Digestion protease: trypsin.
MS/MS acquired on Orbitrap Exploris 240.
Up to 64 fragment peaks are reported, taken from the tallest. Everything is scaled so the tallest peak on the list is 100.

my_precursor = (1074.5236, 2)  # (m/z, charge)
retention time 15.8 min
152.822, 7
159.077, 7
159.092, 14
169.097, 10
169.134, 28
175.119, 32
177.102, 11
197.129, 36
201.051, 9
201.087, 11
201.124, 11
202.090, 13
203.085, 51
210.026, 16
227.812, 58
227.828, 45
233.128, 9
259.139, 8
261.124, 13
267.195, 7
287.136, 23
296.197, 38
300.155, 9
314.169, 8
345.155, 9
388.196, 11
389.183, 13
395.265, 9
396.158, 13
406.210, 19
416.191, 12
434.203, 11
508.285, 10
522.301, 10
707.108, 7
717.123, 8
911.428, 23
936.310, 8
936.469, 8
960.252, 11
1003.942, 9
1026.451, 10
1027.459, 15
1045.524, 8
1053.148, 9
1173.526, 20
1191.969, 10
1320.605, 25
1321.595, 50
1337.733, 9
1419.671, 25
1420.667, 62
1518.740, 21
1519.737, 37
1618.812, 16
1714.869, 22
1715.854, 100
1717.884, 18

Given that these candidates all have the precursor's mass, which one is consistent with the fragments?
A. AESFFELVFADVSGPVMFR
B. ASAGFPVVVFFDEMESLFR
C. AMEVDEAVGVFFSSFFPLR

Answer: B
Matched ions (b and y): 2 for A, 12 for B and 3 for C.

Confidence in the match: very high
Marked peaks:
  175.119 y1
  522.301 y4
  911.428 y7
  1026.451 y8
  1173.526 y9
  1320.605 y10
  1419.671 y11
  1518.740 y12
  1714.869 y14
  159.077 b2
  287.136 b4
  434.203 b5
  416.191 b5-H2O
  259.139 a4
  406.210 a5
  296.197 internal PVV
  395.265 internal PVVV
  1519.737 y12 M+1